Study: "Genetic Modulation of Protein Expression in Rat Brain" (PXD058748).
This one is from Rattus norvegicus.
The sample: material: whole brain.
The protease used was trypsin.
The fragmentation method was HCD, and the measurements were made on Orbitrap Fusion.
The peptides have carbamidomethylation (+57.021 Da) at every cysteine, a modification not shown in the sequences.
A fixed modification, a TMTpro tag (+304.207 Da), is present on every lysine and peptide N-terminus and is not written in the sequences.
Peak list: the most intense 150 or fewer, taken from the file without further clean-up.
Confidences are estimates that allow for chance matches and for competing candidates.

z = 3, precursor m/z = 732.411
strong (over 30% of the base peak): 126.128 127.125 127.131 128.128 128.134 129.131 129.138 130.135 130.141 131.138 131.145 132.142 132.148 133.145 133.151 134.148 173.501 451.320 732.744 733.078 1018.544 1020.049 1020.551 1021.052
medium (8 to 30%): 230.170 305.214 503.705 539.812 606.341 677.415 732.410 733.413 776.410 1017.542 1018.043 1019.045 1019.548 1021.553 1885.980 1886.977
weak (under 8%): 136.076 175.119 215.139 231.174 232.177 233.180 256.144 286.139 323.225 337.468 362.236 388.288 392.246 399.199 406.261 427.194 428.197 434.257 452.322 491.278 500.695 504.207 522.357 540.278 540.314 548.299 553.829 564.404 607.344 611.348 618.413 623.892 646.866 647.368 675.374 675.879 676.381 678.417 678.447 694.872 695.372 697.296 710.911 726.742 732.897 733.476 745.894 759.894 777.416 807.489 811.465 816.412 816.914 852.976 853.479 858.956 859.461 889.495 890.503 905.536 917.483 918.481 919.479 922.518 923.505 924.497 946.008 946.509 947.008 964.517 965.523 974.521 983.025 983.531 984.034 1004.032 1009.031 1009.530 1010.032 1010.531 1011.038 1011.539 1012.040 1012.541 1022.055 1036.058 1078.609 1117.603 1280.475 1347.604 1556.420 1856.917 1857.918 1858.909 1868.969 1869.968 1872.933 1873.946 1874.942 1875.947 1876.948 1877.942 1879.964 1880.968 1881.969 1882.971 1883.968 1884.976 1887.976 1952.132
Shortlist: {"GEGVEILDRDENIK": 0.99}
Modified residues: only the fixed ones; Chemical formula: C82[13C]14H161N21[15N]4O32; Calculated mass: 2194.2091 Da; Share of listed intensity explained: 59%; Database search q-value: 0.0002; Protein: PPFIA binding protein 1 (Ppfibp1, A0A8I6ATF2); Residues: 293-306; Observed mass: 2194.211 Da; Order not shown by the fragments: L7-D8
Matched peaks: reporter = 134.148, reporter = 131.138, reporter = 127.131, reporter = 128.128, reporter = 129.138, reporter = 129.131, reporter = 128.134, reporter = 133.151, reporter = 130.141, reporter = 133.145, reporter = 131.145, reporter = 126.128, reporter = 132.148, reporter = 127.125, reporter = 132.142, reporter = 130.135, y1 = 451.320, precursor+++ = 732.410, intact tag = 305.214, y6++ = 539.812, b5 = 776.410, y6++ M+1 = 540.314, b4 = 647.368, b6 = 889.495, b2 = 491.278, y1 M+1 = 452.322, b8 = 1117.603, y4 = 807.489, y2 = 564.404, b1 = 362.236, b3 = 548.299, b12++ = 816.412, y3 = 678.447, y6 = 1078.609, y12++ M+1 = 853.479, b12++ M+1 = 816.914, y12++ = 852.976, y5 = 922.518, b5 M+1 = 777.416, internal EGV = 286.139, b10++ = 694.872, b6 M+1 = 890.503